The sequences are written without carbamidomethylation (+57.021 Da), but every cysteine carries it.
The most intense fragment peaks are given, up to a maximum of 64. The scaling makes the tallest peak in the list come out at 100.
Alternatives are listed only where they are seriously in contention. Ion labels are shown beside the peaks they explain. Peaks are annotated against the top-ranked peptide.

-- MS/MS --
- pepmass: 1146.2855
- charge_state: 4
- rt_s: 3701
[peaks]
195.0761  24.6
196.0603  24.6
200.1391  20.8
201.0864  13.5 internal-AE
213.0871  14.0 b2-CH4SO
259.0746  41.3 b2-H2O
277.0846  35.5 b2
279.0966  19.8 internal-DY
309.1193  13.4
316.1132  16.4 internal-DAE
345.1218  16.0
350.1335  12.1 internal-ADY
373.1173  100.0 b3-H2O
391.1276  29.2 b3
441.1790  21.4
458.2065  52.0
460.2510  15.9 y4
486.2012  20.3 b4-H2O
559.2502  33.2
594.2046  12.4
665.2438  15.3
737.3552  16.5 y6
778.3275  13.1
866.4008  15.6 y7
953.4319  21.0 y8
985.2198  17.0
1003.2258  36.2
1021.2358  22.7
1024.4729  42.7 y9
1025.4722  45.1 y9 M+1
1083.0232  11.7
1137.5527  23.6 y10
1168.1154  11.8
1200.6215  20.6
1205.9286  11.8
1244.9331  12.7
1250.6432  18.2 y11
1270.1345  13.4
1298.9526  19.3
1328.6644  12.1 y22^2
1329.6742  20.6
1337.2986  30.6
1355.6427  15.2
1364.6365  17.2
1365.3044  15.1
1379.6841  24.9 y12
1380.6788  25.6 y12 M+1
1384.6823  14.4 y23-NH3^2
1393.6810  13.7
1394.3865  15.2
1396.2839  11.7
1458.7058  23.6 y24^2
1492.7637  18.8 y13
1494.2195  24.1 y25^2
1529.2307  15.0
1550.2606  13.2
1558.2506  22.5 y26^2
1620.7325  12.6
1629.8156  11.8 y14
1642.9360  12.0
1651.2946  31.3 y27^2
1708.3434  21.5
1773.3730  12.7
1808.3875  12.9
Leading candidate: EM[Oxidation]NIADYDAELWQAMEQEKVRQEEHIELIASENYTSPR, 90%
Modifications: oxidation on M2 | Chemical formula: C196H301N53O70S2 | Monoisotopic mass: 4581.1064 Da | Mass error: +1.4 ppm | Intensity explained: 52% | From protein: Serine hydroxymethyltransferase (glyA, Q8XA55) | Stretches of unproven order: E1-M2, I4-L11, M15-E16, Q17-E24, N33-Y34, T35-R38

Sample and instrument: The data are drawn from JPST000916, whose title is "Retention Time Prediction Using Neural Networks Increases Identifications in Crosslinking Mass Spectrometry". Sample: Escherichia coli. Sample conditions: material: Fanconi anaemia monoubiquitin ligase complex; extract: SCX fractionation; fraction: SCX 17. The protease used was trypsin. Which instrument? Q Exactive.